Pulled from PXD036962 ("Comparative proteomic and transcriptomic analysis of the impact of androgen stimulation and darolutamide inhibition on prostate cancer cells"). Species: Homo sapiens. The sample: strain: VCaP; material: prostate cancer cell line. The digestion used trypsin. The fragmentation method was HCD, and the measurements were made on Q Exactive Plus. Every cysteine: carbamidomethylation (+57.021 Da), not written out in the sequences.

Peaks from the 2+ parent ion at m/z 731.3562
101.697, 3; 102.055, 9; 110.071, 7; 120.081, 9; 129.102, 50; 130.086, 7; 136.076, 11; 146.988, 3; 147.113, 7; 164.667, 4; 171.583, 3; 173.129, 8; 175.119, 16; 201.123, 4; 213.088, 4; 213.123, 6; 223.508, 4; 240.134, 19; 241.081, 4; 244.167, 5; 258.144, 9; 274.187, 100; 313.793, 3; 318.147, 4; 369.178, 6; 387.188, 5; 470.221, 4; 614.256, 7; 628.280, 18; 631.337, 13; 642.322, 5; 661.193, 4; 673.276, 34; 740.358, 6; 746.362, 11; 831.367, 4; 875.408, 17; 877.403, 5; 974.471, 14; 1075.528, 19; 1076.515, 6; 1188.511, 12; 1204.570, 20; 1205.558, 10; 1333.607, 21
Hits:
  KEETVEDEIDVR | very high
Monoisotopic mass: 1460.6995 Da
Mass error: -1.1 ppm
Explained intensity: 57%
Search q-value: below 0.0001
Protein match: MORC family CW-type zinc finger protein 3 (MORC3, Q14149)
Protein positions: 651-662
Species: Homo sapiens
Measured neutral mass: 1460.698 Da
Annotated peaks:
E immonium	102.055
internal TV-28	173.129
y1	175.119
internal TV	201.123
b2-18	240.134
b2	258.144
y2	274.187
b3-18	369.178
b3	387.188
b4-18	470.221
y5	631.337
y6	746.362
b7	831.367
y7	875.408
y8	974.471
y9	1075.528
b10	1188.511
y10	1204.570
y11	1333.607